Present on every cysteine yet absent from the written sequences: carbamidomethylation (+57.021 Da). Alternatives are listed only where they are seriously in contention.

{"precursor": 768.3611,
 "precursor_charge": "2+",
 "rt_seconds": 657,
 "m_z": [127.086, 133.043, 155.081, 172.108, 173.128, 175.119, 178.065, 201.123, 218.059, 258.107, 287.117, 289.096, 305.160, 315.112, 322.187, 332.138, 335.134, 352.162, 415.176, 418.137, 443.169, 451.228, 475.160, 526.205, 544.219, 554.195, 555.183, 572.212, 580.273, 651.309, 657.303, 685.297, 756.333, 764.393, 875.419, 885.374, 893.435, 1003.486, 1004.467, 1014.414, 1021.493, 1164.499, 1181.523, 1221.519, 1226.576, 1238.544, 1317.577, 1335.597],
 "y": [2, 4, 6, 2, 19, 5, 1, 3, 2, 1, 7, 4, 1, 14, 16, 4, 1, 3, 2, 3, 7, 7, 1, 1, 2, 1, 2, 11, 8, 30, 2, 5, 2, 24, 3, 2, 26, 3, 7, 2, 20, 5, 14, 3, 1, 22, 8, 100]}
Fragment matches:
175.12	y1 +R
322.19	y2 +F
451.23	y3 +E
580.27	y4 +E
651.31	y5 +A
764.39	y6 +I
893.44	y7 +E
1021.49	y8 +Q
1181.52	y9 +C
1238.54	y10 +G
1335.60	y11 +P
201.12	b2 +SL
305.16	y2-NH3
875.42	y7-H2O
1003.49	y8-H2O
1004.47	y8-NH3
1164.50	y9-NH3
1221.52	y10-NH3
1317.58	y11-H2O
173.13	a2
127.09	PG-CO internal
155.08	PG internal
218.06	GC internal
258.11	QE internal
289.10	CQ internal
315.11	PGC internal
418.14	CQE internal
443.17	PGCQ internal
475.16	GCQE internal
572.21	PGCQE internal
685.30	PGCQEI internal
133.04	Imm-C(cam)
Putative IDs:
1) SLPGCQEIAEEFR 99%
PTMs: only the fixed ones | Molecular formula: C65H102N18O23S | Monoisotopic mass: 1534.7086 Da | Explained intensity: 92% | Bonds covered: 11 of 12 | Precursor neutral mass: 1534.708 Da | Order not shown by the fragments: S1-L2

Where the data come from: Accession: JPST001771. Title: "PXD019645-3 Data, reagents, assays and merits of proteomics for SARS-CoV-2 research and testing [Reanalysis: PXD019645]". The sample: material: cells. Cleaved with trypsin. Acquisition instrument: Orbitrap Fusion Lumos.